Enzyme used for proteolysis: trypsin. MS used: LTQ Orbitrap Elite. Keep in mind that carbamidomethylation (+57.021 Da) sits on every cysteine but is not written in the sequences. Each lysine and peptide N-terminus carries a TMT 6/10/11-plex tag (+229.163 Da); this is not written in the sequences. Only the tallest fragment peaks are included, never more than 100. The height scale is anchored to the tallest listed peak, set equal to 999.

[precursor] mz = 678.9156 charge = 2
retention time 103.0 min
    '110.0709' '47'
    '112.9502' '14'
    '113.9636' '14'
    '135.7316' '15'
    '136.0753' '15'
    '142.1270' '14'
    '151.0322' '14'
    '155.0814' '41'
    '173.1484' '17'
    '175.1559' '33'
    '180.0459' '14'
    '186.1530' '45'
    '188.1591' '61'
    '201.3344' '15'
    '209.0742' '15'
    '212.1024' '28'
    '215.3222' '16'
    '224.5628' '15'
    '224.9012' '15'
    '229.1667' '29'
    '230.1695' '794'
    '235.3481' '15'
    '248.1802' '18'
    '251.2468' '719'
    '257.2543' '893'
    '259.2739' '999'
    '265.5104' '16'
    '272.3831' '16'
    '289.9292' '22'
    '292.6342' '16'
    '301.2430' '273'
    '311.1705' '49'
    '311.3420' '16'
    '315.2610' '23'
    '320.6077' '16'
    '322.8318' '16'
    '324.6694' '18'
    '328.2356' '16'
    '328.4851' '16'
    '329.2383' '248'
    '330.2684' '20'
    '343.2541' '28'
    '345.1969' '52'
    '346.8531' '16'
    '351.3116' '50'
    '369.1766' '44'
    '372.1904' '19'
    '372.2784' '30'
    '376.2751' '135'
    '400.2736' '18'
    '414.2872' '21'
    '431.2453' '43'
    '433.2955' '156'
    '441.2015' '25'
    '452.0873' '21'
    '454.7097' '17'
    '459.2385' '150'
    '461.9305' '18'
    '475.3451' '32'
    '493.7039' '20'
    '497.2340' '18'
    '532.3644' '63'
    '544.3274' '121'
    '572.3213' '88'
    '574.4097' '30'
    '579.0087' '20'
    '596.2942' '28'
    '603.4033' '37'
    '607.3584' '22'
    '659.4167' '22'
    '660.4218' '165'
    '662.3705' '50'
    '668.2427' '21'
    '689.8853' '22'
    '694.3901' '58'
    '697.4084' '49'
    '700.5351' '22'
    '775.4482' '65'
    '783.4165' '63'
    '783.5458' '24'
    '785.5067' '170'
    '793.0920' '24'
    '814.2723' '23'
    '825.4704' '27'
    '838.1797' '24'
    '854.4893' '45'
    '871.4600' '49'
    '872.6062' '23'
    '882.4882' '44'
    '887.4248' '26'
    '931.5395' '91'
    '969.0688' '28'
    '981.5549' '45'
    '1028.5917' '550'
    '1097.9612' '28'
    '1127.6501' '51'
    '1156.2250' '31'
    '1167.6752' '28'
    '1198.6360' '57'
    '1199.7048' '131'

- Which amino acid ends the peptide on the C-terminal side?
  Lysine, symbol K.

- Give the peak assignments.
  376.2751	y1 +K
433.2955	y2 +G
532.3644	y3 +V
603.4033	y4 +A
660.4218	y5 +G
775.4482	y6 +D
931.5395	y8 +GV
1028.5917	y9 +P
329.2383	b1 +V
697.4084	b5
825.4704	b7 +GA
981.5549	b9 +VG
301.2430	a1
369.1766	internal-PGVD
497.2340	internal-PGVDGA
230.1695	whole tag

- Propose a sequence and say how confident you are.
  VPGVDGAVGK
Assignment confidence: 0.99
Not ruled out: none

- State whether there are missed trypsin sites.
  Missed sites: 0.

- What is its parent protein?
  Uncharacterized protein (MGAL_10B017092, A0A8B6GPT4), residues 17 to 26.

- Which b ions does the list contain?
  b1, b5, b7 and b9.